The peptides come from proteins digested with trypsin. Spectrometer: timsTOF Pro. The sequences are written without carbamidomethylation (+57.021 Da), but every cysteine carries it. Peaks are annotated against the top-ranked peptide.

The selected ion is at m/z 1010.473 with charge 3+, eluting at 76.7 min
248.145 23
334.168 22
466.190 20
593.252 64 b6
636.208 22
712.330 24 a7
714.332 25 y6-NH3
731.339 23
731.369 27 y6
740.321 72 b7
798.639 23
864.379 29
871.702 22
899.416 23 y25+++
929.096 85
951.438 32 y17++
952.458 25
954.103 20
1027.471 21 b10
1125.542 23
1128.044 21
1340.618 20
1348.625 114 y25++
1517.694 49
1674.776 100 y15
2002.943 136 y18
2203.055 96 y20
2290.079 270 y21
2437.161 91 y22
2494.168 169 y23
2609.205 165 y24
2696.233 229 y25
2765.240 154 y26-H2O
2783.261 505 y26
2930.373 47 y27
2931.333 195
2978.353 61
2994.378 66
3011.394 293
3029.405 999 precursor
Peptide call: VFSSDGFSTVTVQSAGDTHLFDINQDNK
Chance of being right: 90%
Competing matches: none
Calculated monoisotopic mass: 3028.4050 Da
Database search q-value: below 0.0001
Precursor neutral mass: 3028.397 Da
Order not fixed by the main ion series: T9-V10, V12-Q13, S14-D22, I23-K28